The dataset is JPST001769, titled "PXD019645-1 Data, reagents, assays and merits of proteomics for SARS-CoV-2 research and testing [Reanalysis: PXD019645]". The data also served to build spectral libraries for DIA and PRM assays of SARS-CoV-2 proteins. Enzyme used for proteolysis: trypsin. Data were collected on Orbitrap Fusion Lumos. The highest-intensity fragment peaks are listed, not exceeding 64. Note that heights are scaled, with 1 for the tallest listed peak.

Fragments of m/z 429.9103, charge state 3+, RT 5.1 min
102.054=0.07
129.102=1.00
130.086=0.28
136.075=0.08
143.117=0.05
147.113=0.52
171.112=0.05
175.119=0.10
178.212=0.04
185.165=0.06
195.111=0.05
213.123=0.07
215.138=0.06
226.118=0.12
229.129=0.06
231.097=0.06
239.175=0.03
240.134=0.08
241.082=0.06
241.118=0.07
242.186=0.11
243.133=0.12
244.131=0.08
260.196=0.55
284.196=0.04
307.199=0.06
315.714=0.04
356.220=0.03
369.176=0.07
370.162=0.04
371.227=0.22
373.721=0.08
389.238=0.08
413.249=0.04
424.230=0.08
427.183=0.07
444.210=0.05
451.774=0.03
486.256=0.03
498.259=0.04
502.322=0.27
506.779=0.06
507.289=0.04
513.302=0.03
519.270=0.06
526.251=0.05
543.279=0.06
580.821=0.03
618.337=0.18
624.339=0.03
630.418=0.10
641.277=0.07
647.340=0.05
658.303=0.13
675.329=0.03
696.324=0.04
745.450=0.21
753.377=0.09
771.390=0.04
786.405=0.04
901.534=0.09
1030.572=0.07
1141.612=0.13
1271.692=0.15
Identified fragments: 102.054 [imm E], 129.102 [y1-H2O], 130.086 [y1-NH3], 147.113 [y1], 215.138 [internal LE-CO], 240.134 [b2-H2O], 241.118 [b2-NH3], 242.186 [y2-H2O], 243.133 [internal LE], 244.131 [internal DK], 260.196 [y2], 307.199 [y5-NH3++], 315.714 [y5++], 356.220 [internal LEL], 369.176 [b3-H2O], 370.162 [b3-NH3], 371.227 [y3-H2O], 389.238 [y3], 424.230 [p-NH3+++], 427.183 [b4-NH3], 444.210 [b4], 486.256 [internal DKLE], 502.322 [y4], 506.779 [y9-H2O++], 507.289 [y9-NH3++], 526.251 [b5-NH3], 543.279 [b5], 630.418 [y5], 641.277 [b6-NH3], 658.303 [b6], 745.450 [y6], 786.405 [b7], 901.534 [y8], 1030.572 [y9], 1141.612 [b10]
Best candidate: KEEGVDKLELK (secure)
Elemental formula: C56H98N14O20 | Theoretical neutral mass: 1286.7082 Da | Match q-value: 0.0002